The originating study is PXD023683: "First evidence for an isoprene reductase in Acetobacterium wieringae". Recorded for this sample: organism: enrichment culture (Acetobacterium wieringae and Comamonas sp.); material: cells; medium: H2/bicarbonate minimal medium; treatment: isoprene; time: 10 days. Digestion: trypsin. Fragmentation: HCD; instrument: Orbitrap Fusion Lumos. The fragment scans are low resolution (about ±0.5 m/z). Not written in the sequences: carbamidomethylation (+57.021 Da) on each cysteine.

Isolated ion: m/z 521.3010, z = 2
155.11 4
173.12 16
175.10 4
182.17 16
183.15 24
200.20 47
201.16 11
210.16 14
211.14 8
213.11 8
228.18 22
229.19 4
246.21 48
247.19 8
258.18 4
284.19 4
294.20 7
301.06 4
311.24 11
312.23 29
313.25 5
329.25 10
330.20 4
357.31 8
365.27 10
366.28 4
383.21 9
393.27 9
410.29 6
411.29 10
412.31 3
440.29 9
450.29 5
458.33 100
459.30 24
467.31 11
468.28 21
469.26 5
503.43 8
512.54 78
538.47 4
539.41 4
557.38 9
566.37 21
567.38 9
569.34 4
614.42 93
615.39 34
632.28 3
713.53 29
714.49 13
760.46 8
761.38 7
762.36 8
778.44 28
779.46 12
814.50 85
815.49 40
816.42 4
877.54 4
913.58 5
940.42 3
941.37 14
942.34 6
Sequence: QVTVGVPDVK, very high
Calculated mass: 1040.5866 Da
Intensity explained: 76%
Bonds covered: 7 of 9
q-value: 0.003
Neutral mass: 1040.587 Da
Stretches of unproven order: P7-D8, V9-K10
Assigned peaks:
y4: 458.33
y6: 614.42
y8: 814.50
parent-H2O++: 512.54
y2: 246.21
a2: 200.20
y8 13C: 815.49
y6 13C: 615.39
y7: 713.53
b3-NH3: 312.23
b8-H2O: 778.44
y4 13C: 459.30
b2: 228.18
b6-H2O: 566.37
b5-NH3: 468.28
b2-H2O: 210.16
y7 13C: 714.49
b3-H2O: 311.24
b5-H2O: 467.31
b4-NH3: 411.29
b3: 329.25
y4-H2O: 440.29
y5: 557.38
y7++: 357.31
b4-H2O: 410.29
b5-NH3 13C: 469.26
y9: 913.58
b9-H2O: 877.54
y5-H2O: 539.41
b4-NH3 13C: 412.31